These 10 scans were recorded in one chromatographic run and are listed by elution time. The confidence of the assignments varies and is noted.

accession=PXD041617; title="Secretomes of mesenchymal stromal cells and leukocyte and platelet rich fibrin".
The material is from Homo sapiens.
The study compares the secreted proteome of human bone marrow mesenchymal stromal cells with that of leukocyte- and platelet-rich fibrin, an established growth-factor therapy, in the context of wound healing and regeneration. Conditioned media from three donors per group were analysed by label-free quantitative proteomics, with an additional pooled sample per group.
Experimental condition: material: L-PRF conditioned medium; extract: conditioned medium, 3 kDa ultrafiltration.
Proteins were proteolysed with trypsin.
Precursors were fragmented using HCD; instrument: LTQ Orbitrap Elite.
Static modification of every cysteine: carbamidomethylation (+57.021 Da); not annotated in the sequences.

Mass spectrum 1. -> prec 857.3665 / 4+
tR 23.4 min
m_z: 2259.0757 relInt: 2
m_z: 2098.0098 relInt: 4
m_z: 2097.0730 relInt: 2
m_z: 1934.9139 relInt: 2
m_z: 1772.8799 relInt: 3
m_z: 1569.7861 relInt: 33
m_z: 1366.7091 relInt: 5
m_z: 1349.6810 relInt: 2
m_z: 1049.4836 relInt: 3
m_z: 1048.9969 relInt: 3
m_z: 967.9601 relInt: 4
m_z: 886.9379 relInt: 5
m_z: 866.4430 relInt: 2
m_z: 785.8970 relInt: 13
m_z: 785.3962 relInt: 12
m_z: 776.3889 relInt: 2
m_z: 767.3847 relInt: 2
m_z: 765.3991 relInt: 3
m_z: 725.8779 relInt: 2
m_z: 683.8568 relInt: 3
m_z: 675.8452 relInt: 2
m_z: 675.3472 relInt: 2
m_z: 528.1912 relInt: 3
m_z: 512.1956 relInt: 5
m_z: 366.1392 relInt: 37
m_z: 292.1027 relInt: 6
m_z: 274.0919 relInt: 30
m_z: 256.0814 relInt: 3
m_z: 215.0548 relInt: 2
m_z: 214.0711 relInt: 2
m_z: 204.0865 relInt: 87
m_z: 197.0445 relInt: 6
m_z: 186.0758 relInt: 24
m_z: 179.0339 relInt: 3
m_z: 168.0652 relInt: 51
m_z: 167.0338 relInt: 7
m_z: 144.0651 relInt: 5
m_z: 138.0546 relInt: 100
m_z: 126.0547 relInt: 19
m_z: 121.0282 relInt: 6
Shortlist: no confident match

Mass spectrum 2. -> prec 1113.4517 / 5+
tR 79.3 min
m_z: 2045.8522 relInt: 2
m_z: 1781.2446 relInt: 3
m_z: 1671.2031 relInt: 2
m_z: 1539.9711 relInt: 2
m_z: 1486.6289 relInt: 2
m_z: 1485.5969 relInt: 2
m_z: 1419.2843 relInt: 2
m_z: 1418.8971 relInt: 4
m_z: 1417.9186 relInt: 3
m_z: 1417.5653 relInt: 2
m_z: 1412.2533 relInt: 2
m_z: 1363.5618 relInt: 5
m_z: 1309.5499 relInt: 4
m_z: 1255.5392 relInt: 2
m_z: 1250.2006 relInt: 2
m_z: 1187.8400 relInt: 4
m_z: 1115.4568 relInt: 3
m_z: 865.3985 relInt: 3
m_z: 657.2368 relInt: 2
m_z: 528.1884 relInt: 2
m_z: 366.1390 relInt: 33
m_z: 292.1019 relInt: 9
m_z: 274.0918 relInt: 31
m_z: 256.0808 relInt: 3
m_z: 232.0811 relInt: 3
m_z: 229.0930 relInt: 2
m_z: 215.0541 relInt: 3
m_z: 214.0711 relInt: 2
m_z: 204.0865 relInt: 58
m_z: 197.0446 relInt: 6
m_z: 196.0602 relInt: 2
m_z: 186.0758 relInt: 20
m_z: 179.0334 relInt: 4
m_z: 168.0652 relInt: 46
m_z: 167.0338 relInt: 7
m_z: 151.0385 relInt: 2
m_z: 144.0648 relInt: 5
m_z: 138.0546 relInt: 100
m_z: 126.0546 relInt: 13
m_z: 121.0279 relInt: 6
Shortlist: no reliable match

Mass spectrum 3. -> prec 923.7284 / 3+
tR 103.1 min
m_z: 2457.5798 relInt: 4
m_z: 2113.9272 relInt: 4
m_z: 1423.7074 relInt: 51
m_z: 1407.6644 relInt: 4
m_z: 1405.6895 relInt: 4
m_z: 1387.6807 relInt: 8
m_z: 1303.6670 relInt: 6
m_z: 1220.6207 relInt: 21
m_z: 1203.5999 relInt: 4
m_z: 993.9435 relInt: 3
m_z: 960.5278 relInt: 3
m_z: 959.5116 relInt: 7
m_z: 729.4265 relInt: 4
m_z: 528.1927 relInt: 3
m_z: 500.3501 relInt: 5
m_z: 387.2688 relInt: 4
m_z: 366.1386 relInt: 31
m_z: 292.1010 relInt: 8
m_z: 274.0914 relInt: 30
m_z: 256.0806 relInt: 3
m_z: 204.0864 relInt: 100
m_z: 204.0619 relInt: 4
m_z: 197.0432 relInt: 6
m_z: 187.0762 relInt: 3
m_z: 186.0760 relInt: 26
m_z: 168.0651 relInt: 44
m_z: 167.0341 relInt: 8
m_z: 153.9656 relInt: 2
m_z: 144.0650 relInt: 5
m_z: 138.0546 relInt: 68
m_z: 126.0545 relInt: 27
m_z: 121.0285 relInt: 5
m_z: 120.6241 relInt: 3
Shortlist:
* N(+1548.54)FTENDLLVR | 90%
Mods: an N-glycan of composition HexNAc3Hex4NeuAc1 on N1 | Formula: C112H181N19O61 | Explained intensity: 80%
Identified fragments:
ox HexNAc	204.0864
ox HexNAc fragment	138.0546
Y1	1423.7074
ox HexNAc-2H2O	168.0651
ox HexHexNAc	366.1386
ox NeuAc-H2O	274.0914
ox HexNAc-H2O	186.0760
Y0	1220.6207
ox NeuAc	292.1010
y8	959.5116
y4	500.3501
ox HexNAc fragment	144.0650
y3	387.2688
y6	729.4265
ox Hex2HexNAc	528.1927

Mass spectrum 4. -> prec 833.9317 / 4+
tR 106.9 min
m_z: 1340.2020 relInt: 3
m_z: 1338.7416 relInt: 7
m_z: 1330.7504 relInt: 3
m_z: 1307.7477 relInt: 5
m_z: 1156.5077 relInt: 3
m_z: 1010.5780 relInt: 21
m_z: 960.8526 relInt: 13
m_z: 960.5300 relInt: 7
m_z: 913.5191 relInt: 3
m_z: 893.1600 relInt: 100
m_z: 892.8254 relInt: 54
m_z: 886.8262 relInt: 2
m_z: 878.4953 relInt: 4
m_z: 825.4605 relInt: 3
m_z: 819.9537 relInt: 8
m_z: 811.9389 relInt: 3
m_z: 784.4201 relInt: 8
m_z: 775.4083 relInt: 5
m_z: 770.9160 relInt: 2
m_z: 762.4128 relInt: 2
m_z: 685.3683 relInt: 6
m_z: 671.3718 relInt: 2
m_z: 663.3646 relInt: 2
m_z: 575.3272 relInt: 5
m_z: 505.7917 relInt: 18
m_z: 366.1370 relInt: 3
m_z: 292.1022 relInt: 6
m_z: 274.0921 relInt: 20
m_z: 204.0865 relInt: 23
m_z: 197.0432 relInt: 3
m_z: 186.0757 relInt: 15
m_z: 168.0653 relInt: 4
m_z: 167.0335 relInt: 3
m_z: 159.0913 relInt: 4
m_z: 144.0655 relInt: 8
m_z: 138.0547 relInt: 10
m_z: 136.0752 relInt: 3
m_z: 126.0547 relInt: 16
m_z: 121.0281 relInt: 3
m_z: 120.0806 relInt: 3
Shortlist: unidentified

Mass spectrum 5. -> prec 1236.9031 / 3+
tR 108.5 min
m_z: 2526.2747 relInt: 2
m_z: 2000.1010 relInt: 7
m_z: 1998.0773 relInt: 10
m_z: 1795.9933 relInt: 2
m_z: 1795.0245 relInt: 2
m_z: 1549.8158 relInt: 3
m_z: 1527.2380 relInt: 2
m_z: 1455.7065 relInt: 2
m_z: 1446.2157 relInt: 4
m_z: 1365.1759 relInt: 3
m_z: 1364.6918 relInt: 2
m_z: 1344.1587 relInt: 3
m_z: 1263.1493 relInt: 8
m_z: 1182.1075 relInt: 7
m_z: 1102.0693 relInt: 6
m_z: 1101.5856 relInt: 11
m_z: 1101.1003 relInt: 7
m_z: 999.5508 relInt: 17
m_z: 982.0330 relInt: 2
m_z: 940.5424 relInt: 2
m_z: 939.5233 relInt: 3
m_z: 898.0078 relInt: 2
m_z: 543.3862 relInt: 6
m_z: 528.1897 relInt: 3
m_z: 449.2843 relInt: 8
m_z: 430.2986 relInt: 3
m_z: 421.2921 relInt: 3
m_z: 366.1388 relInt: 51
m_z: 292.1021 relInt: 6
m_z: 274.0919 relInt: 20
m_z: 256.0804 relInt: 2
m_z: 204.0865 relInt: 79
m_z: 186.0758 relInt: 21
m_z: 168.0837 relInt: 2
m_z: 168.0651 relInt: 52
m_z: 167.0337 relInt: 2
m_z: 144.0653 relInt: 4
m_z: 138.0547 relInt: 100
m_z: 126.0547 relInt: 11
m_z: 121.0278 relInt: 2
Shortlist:
* VVLHPN(+1913.68)YSQVDIGLIK | 90%
Mods: an N-glycan of composition HexNAc4Hex5NeuAc1 on N6 | Formula: C156H254N26O76 | Explained intensity: 85%
Identified fragments:
ox HexNAc fragment	138.0547
ox HexNAc	204.0865
ox HexNAc-2H2O	168.0651
ox HexHexNAc	366.1388
ox HexNAc-H2O	186.0758
ox NeuAc-H2O	274.0919
Y1^2	999.5508
Y1	1998.0773
Y4^2	1263.1493
b4	449.2843
Y2^2	1101.1003
Y3^2	1182.1075
y5	543.3862
ox NeuAc	292.1021
ox HexNAc fragment	144.0653
Y5^2	1344.1587
ox Hex2HexNAc	528.1897
a4	421.2921
y4	430.2986
Y0	1795.0245
Y0^2	898.0078

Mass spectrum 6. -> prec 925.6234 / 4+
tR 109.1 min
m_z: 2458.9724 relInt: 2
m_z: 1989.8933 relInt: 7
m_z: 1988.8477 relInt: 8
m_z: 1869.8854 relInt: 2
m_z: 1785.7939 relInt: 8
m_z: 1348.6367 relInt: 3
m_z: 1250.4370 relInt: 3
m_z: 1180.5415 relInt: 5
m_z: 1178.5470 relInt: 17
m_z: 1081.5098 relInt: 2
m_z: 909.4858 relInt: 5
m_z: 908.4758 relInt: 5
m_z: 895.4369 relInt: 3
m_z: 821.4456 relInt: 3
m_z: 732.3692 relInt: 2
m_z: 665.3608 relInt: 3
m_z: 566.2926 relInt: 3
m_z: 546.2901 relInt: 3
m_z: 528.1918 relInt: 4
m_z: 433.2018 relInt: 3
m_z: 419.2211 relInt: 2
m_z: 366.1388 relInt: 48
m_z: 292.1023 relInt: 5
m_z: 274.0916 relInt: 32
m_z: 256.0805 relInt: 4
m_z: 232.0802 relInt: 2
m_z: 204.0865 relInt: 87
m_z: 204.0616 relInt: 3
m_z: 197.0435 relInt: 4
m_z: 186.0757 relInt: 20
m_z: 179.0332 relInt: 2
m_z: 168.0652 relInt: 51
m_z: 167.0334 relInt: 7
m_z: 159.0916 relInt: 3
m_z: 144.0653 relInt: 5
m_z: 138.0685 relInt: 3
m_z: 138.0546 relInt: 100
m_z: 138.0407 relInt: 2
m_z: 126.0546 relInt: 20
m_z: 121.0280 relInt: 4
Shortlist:
* N(+1913.68)YCGLPGEYWLGNDK | 90%
Mods: an N-glycan of composition HexNAc4Hex5NeuAc1 on N1 | Formula: C153H231N25O78S | Explained intensity: 82%
Identified fragments:
ox HexNAc fragment	138.0546
ox HexNAc	204.0865
ox HexNAc-2H2O	168.0652
ox HexHexNAc	366.1388
ox NeuAc-H2O	274.0916
ox HexNAc-H2O	186.0757
y10	1178.5470
Y0	1785.7939
Y1	1988.8477
ox HexNAc fragment	144.0653
ox NeuAc	292.1023
ox Hex2HexNAc	528.1918
imm. W	159.0916
y12	1348.6367
y5	546.2901
y4	433.2018
y7	895.4369
y6	732.3692
y9	1081.5098

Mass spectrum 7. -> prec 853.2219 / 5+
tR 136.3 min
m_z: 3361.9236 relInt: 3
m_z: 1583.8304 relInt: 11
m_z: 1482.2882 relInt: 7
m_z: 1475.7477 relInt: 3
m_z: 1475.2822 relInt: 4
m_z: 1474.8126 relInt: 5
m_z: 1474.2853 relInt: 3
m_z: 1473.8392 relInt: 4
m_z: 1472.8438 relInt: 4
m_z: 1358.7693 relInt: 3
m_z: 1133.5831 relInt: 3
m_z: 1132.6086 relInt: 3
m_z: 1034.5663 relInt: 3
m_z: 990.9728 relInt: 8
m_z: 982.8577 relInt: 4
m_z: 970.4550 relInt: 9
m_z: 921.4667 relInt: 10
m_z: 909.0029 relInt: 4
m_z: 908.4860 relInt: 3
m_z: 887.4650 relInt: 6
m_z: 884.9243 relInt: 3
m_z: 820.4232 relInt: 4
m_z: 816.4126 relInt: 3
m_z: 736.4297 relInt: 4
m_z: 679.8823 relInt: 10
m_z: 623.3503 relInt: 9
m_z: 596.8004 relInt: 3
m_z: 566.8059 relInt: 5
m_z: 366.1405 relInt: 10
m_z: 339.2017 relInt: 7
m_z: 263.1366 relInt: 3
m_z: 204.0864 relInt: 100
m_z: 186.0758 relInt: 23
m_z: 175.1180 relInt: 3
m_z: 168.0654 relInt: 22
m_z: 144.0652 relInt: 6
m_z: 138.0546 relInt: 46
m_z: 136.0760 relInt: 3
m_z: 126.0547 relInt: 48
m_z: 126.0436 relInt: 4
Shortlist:
* LSLHRPALEDLLLGSEAN(+1298.48)LTCTLTGLR | 90%
Mods: an N-glycan of composition HexNAc4Hex3 on N18 | Formula: C178H301N41O76S | Explained intensity: 68%
Identified fragments:
ox HexNAc	204.0864
ox HexNAc fragment	138.0546
ox HexNAc-H2O	186.0758
ox HexNAc-2H2O	168.0654
Y1^2	1583.8304
y8	921.4667
b12^2	679.8823
ox HexHexNAc	366.1405
b11^2	623.3503
Y0^2	1482.2882
ox HexNAc fragment	144.0652
b10^2	566.8059
y7	820.4232
b13^2	736.4297
b12	1358.7693
b17^2	908.4860
b10	1132.6086
y9	1034.5663
y1	175.1180

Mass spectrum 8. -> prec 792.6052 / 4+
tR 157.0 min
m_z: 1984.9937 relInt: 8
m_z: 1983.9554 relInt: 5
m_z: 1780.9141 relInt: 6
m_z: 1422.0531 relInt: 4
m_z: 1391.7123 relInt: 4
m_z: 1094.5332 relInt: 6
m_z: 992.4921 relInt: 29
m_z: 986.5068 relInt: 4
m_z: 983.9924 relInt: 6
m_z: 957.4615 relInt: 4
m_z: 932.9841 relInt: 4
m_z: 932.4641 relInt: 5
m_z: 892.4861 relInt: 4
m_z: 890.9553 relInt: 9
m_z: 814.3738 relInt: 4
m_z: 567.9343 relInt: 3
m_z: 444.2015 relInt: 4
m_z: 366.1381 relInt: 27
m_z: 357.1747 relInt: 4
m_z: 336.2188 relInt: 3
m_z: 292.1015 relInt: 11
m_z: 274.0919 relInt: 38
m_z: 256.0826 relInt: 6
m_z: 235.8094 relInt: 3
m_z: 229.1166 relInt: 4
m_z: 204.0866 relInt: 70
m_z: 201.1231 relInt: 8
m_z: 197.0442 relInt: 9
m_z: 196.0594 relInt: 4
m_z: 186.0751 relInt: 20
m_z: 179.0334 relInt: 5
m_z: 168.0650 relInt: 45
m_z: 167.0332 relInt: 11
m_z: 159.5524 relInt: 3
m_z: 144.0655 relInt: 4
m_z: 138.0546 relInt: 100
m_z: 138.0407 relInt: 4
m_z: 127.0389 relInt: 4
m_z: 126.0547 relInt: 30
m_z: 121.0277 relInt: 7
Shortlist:
* DLQSLEDILHQVEN(+1386.49)K | 90%
Mods: an N-glycan of composition HexNAc3Hex3NeuAc1 on N14 | Formula: C129H211N25O66 | Explained intensity: 73%
Identified fragments:
ox HexNAc fragment	138.0546
ox HexNAc	204.0866
ox HexNAc-2H2O	168.0650
ox NeuAc-H2O	274.0919
Y1^2	992.4921
ox HexHexNAc	366.1381
ox HexNAc-H2O	186.0751
ox NeuAc	292.1015
Y0^2	890.9553
a2	201.1231
Y0	1780.9141
Y1	1983.9554
ox HexNAc fragment	144.0655
b3	357.1747
b2	229.1166
b12	1391.7123
b4	444.2015

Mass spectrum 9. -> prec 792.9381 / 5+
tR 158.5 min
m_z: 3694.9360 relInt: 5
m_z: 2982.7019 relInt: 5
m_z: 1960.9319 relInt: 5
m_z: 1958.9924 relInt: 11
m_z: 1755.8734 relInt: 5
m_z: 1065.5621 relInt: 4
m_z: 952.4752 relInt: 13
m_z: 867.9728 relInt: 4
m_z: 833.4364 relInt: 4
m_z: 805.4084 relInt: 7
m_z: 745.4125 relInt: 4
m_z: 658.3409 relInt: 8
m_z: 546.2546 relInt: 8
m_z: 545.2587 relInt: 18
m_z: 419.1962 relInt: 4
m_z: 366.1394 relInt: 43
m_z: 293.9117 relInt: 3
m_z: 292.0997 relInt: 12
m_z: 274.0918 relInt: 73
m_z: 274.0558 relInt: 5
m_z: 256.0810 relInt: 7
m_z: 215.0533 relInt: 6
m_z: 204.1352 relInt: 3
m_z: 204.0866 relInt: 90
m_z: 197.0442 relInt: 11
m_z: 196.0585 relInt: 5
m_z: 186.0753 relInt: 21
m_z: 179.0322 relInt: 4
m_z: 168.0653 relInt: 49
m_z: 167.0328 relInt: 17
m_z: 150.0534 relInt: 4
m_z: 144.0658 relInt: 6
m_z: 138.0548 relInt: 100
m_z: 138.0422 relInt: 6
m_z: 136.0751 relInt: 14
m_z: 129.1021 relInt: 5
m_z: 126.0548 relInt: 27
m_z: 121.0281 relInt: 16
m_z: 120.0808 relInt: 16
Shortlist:
* YLGN(+2204.77)ATAIFFLPDEGK | 90%
Mods: an N-glycan of composition HexNAc4Hex5NeuAc2 on N4 | Formula: C167H258N24O85 | Explained intensity: 77%
Identified fragments:
ox HexNAc fragment	138.0548
ox HexNAc	204.0866
ox NeuAc-H2O	274.0918
ox HexNAc-2H2O	168.0653
ox HexHexNAc	366.1394
ox HexNAc-H2O	186.0753
y5	545.2587
imm. F	120.0808
imm. Y	136.0751
y8	952.4752
ox NeuAc	292.0997
Y1	1958.9924
y6	658.3409
y7	805.4084
ox HexNAc fragment	144.0658
y1-18	129.1021
Y0	1755.8734
y9	1065.5621
y2	204.1352

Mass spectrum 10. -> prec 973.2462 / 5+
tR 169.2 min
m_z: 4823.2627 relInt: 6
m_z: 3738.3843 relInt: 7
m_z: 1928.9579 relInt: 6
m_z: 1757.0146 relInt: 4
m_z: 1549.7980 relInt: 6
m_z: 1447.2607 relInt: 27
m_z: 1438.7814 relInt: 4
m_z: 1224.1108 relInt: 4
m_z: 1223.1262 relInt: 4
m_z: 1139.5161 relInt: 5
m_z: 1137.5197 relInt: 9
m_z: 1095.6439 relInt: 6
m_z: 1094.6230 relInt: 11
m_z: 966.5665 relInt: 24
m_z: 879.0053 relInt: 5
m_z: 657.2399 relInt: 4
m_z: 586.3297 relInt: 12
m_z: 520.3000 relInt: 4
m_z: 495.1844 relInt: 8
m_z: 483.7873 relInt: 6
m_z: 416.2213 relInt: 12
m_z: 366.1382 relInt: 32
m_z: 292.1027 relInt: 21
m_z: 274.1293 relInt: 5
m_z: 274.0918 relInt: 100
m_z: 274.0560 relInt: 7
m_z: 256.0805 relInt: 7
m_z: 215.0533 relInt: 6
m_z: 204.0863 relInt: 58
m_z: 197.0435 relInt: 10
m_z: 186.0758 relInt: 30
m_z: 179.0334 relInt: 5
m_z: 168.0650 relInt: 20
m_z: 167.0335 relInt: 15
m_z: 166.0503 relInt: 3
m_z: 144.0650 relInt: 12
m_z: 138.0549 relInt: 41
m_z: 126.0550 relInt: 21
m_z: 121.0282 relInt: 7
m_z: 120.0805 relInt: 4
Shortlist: no reliable match